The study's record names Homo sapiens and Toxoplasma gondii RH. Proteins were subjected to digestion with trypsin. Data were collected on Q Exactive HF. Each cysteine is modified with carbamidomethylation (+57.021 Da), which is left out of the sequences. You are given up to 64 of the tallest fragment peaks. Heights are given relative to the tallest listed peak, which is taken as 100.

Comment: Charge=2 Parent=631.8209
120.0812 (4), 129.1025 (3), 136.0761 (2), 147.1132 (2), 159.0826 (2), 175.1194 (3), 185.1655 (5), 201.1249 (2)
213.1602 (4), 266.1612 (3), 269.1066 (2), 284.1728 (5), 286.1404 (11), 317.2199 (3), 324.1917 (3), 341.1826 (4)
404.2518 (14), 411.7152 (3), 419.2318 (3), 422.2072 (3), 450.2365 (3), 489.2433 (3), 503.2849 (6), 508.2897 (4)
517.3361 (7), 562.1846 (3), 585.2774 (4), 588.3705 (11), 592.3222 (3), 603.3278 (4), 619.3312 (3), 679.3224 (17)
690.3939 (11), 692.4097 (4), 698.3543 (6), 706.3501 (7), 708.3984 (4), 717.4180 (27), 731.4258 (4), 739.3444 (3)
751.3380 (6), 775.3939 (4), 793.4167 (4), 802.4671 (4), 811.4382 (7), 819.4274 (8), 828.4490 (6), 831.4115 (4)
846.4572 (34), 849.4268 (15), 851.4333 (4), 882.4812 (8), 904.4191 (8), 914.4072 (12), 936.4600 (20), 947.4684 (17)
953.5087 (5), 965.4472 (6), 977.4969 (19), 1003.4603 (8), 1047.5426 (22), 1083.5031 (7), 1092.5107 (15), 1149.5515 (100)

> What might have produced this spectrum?
- IGDMEEALSAVK (almost certain, 99%)

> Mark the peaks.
{"y1-H2O": 129.1025, "y1": 147.1132, "LS internal": 201.1249, "b3": 286.1404, "y3": 317.2199, "y4": 404.2518, "y5": 517.3361, "y6": 588.3705, "y7": 717.4180, "y8-H2O": 828.4490, "y8": 846.4572, "y9": 977.4969, "y10": 1092.5107, "y11": 1149.5515}

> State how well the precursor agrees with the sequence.
The theoretical value, m/z 631.8185, yields a relative error of +3.8 ppm.

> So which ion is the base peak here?
The ion observed at m/z 1149.5515 is y11. It represents the last 11 residues (GDMEEALSAVK), charge 1+.